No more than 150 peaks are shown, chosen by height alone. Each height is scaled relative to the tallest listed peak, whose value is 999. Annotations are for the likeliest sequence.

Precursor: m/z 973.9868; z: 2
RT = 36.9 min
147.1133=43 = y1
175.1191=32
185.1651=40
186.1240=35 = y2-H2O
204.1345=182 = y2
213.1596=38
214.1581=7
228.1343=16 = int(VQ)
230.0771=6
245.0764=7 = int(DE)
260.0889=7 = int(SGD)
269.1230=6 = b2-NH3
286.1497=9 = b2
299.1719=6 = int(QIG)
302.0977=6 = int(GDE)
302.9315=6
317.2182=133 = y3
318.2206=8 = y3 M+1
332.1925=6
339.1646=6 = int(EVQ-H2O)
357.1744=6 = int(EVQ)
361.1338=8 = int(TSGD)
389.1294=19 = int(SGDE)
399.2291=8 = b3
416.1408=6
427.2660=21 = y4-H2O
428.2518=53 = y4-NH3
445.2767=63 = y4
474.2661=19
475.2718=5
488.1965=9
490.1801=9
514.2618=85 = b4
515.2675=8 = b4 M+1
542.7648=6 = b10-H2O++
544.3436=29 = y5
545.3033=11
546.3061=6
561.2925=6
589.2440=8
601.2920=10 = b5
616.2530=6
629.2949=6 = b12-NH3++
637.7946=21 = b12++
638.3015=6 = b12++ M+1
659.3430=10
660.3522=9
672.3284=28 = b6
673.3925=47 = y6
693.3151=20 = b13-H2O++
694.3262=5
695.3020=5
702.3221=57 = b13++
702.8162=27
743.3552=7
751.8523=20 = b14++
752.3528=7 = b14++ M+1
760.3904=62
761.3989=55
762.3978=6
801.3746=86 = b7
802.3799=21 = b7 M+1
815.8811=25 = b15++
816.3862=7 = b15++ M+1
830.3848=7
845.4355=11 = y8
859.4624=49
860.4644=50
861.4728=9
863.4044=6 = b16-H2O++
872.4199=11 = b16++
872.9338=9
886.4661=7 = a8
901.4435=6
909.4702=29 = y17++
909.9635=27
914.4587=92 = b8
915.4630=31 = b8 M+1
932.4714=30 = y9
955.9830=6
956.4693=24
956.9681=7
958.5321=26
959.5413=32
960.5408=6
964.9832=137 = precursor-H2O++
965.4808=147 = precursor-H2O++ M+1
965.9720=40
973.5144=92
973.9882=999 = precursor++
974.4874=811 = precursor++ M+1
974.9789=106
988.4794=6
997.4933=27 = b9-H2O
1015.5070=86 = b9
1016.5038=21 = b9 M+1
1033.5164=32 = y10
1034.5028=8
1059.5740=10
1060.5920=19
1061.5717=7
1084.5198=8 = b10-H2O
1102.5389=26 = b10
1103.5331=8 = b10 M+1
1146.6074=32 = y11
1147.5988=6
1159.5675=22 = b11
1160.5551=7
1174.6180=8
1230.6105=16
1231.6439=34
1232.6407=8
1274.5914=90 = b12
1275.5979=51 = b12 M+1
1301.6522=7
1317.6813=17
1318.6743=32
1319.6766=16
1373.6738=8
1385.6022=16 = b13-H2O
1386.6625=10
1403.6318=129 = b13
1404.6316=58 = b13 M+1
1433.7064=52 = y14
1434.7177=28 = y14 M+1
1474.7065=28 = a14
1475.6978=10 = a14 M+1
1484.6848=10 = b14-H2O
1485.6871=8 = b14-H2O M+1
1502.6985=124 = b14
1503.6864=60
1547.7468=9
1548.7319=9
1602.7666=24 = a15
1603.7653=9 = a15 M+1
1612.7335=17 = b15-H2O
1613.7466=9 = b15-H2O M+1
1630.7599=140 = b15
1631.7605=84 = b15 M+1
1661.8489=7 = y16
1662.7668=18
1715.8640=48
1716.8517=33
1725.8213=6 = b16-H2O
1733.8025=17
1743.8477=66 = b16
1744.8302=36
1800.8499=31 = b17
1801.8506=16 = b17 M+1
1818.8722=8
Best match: ERIDSAELTSGDEVQIGK
Certainty: 99%
Mods: none | Theoretical neutral mass: 1945.9593 Da | Precursor mass error: -0.1 ppm | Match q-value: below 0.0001

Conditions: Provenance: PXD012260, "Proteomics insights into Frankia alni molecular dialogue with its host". The sample derives from Frankia alni ACN14a. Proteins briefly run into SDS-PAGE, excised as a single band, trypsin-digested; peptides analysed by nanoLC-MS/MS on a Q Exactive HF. Experimental condition: strain: ACN14a. Protein cleavage by trypsin.